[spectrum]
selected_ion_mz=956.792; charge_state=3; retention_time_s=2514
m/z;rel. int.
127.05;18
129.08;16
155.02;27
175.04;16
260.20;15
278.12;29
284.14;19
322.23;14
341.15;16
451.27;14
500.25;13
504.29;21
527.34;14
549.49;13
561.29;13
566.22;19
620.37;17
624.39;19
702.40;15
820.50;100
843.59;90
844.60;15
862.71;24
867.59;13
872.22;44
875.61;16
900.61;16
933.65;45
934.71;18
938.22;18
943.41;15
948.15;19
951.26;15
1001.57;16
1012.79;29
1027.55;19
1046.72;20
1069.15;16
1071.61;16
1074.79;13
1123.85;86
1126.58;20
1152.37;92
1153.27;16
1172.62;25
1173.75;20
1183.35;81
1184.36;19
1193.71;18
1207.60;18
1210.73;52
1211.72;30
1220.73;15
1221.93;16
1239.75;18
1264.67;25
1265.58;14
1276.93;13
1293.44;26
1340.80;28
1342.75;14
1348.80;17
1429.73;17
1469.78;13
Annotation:
* 278.12 = y2
* 504.29 = y4
* 843.59 = y15^2
* 872.22 = y16^2
* 1123.85 = y21^2
* 1152.37 = y22^2
* 1264.67 = y24^2
* 1293.44 = y25^2
* 155.02 = b2
* 284.14 = b3
* 341.15 = b4
* 566.22 = b6
* 1027.55 = b11
* 1126.58 = b12
* 948.15 = b20^2
* 1012.79 = b21^2
* 1069.15 = b22^2
* 1183.35 = b24^2
* 1239.75 = b25^2
* 129.08 = y1-H2O
* 260.20 = y2-H2O
* 1348.80 = y26-H2O^2
* 127.05 = a2
Possible peptides:
* GPEGPQGPP(ox)GHVGPP(ox)GPDECEILDIIMK (leaning)

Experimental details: In terms of species, the sample is from Mus musculus. Enzyme used for proteolysis: trypsin. Measured on Orbitrap Fusion Lumos (HCD). Expect fragment mass errors of up to 0.5 m/z.